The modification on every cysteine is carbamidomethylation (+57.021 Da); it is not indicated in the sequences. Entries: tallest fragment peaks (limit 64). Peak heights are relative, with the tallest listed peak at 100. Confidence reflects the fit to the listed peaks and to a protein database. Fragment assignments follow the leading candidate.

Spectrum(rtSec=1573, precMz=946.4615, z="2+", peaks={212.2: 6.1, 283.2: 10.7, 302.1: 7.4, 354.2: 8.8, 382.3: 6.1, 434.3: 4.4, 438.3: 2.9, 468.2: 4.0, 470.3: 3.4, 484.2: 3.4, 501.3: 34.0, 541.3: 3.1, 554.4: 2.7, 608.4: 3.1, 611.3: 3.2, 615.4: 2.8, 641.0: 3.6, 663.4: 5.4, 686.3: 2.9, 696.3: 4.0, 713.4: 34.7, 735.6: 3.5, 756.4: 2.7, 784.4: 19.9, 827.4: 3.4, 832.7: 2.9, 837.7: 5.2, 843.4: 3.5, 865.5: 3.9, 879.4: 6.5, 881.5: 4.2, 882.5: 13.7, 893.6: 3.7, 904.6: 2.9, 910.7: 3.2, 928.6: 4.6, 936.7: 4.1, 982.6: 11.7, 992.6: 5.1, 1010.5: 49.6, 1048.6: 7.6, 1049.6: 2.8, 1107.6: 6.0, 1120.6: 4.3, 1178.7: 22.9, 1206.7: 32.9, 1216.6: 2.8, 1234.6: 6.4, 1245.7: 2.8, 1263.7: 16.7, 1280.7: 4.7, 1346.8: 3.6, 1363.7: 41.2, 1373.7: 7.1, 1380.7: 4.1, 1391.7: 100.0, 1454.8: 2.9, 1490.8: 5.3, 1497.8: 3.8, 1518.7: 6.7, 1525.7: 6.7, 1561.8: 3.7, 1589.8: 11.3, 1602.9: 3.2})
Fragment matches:
470.3: b_4
484.2: y_5-NH3
501.3: y_5
541.3: b_5
611.3: y_6-H2O
686.3: y_7
696.3: b_7-NH3
713.4: b_7
756.4: a_8
784.4: b_8
865.5: y_9-NH3
881.5: b_9
882.5: y_9
982.6: a_10
992.6: b_10-H2O
1010.5: b_10
1107.6: b_11
1178.7: a_12
1206.7: b_12
1245.7: b_13-H2O
1263.7: b_13
1363.7: a_14
1373.7: b_14-H2O
1391.7: b_14
1602.9: b_16
ID: RAIEAGDAPEPVGQPNAAE
Match confidence: 99%
Also possible: nothing close
PTMs: none | Theoretical neutral mass: 1890.9072 Da | Mass error: +0.7 ppm | Intensity explained: 70% | Bond coverage: 11 of 18 | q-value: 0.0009 | Order taken from the database: R1-E4, G6-D7, P15-N16, A17-E19

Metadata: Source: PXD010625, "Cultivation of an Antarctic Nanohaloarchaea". Sample conditions: run type: fraction series; organism: Candidatus Nanohaloarchaeum antarcticus with Halorubrum lacusprofundi (enrichment co-culture); material: cells (whole cell protein extract); extract: SDS-PAGE gel slice, in-gel trypsin digest; fraction: gel slice below 52 kDa. Enzyme used for proteolysis: trypsin. Data were collected on Orbitrap Fusion Lumos. Expect fragment mass errors of up to 0.5 m/z.